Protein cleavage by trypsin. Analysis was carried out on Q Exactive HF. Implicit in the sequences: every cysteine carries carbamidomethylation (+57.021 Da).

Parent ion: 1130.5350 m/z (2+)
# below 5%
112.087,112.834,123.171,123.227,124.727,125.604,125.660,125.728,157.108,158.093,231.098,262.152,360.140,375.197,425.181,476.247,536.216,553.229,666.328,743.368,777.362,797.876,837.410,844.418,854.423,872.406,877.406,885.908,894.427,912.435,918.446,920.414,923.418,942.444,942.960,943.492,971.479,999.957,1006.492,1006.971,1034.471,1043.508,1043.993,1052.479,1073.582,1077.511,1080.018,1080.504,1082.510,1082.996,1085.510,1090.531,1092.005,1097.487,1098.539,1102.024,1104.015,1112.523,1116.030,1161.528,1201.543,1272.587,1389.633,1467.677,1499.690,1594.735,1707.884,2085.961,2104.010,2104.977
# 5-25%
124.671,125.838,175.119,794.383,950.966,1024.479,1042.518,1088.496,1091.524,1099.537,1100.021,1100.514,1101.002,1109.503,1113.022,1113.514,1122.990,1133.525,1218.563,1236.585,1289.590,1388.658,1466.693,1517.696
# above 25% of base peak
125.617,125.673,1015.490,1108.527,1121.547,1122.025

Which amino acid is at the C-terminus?
Arginine, written R.

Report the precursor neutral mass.
From (m/z − 1.00728) × 2 we get 2259.055 Da.

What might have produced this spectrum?
* TEELNREVAGHTEQLQM[Dioxidation]SR - 90%

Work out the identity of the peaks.
175.119 (y1 +R); 262.152 (y2 +S); 425.181 (y3 +M[Dioxidation]); 553.229 (y4 +Q); 666.328 (y5 +L); 794.383 (y6 +Q); 923.418 (y7 +E); 1024.479 (y8 +T); 1161.528 (y9 +H); 1218.563 (y10 +G); 1289.590 (y11 +A); 1388.658 (y12 +V); 1517.696 (y13 +E); 837.410 (y14²⁺ +R); 894.427 (y15²⁺ +N); 950.966 (y16²⁺ +L); 1015.490 (y17²⁺ +E); 1080.018 (y18²⁺ +E); 231.098 (b2 +TE); 360.140 (b3 +E); 743.368 (b6 +LNR); 872.406 (b7 +E); 971.479 (b8 +V); 1042.518 (b9 +A); 1099.537 (b10 +G); 1236.585 (b11 +H); 1466.693 (b13 +TE); 1594.735 (b14 +Q); 797.876 (b14²⁺); 854.423 (b15²⁺ +L); 918.446 (b16²⁺ +Q); 999.957 (b17²⁺ +M[Dioxidation]); 2085.961 (b18 +S); 157.108 (y1-H2O); 158.093 (y1-NH3); 536.216 (y4-NH3); 777.362 (y6-NH3); 1201.543 (y10-NH3); 1272.587 (y11-NH3); 1499.690 (y13-H2O); 885.908 (y15-NH3²⁺); 942.444 (y16-NH3²⁺); 1006.492 (y17-H2O²⁺); 1006.971 (y17-NH3²⁺); 1082.510 (b10-NH3); 1034.471 (b18-H2O²⁺); 844.418 (a7); 1121.547 (p-H2O²⁺); 1122.025 (p-NH3²⁺); 112.087 (immonium R-NH3)

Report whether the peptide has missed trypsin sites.
Yes: after R6 (1 in all).